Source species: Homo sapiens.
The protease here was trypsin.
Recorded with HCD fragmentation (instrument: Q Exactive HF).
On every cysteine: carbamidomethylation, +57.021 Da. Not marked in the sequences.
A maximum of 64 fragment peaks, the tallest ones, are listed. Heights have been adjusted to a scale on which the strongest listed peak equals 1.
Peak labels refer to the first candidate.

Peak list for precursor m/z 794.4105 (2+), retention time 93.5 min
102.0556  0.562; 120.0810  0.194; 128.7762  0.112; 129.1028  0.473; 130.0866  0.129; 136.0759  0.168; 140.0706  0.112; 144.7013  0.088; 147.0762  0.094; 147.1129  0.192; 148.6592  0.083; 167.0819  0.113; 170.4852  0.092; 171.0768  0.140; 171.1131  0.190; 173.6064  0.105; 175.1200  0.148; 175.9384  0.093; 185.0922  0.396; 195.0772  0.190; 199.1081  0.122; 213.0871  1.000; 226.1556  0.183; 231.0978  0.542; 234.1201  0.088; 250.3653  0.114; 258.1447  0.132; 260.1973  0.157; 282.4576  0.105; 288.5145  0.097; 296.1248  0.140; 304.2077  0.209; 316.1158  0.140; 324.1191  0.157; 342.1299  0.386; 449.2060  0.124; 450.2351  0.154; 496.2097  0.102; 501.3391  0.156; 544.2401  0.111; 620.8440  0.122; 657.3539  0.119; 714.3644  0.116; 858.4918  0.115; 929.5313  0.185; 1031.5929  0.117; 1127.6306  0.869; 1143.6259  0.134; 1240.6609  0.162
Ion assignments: 147.11 y1, 260.20 y2, 501.34 y4, 858.49 y7, 929.53 y8, 1127.63 y10, 231.10 b2, 129.10 y1-H2O, 130.09 y1-NH3, 213.09 b2-H2O, 342.13 b3-H2O, 102.06 a1, 171.11 int(TP-CO), 199.11 int(TP), 316.12 int(AED)
Call: ETETPTAEDIQLLK, almost certain
Mods: none; Molecular formula: C68H114N16O27; Error: +1.6 ppm; Share of listed intensity explained: 53%; From protein: Serine/threonine-protein phosphatase 2A 56 kDa regulatory subunit delta isoform (PPP2R5D, Q14738)